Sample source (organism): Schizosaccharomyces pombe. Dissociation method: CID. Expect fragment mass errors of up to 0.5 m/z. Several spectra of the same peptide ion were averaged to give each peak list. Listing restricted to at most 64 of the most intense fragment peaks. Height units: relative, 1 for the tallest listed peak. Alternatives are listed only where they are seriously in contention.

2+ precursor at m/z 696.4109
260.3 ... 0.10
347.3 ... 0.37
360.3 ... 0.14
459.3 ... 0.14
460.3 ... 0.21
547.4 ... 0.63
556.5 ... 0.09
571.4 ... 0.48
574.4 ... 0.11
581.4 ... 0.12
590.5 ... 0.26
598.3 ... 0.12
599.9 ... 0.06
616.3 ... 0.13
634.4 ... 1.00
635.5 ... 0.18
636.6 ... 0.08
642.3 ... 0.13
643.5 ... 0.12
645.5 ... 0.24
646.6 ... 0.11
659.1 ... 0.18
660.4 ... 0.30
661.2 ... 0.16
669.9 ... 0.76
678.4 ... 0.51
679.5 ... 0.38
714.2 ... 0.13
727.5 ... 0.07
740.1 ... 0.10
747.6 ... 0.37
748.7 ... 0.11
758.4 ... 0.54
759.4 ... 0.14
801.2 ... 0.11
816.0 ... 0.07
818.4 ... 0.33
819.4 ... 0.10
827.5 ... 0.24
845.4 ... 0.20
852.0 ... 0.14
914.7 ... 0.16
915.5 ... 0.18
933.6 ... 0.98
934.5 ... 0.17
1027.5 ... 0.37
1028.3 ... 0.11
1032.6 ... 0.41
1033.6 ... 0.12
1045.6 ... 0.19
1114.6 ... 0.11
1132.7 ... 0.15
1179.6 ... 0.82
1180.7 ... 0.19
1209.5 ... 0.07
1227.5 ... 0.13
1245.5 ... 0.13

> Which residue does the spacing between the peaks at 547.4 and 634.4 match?
The separation is 87.0, consistent with serine (S) at residue mass 87.0.

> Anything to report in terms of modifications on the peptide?
No, nothing to report.

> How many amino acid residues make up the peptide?
13 amino acid residues.

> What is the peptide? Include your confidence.
VLFVDALSSLSLK [very high, 99%]

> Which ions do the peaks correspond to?
260.3 y2, 347.3 y3, 360.3 b3, 459.3 b4, 460.3 y4, 547.4 y5, 556.5 b5-H2O, 574.4 b5, 590.5 y11^2+, 616.3 y6-H2O, 634.4 y6, 635.5 y6 M+1, 645.5 b6, 646.6 b6 M+1, 747.6 y7, 748.7 y7 M+1, 758.4 b7, 759.4 b7 M+1, 818.4 y8, 819.4 y8 M+1, 827.5 b8-H2O, 845.4 b8, 933.6 y9, 934.5 y9 M+1, 1027.5 b10-H2O, 1028.3 b10-H2O M+1, 1032.6 y10, 1033.6 y10 M+1, 1045.6 b10, 1114.6 b11-H2O, 1132.7 b11, 1179.6 y11, 1180.7 y11 M+1

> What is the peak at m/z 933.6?
The peak at m/z 933.6 is the ion y9, which here means the last 9 residues (DALSSLSLK), charge 1+.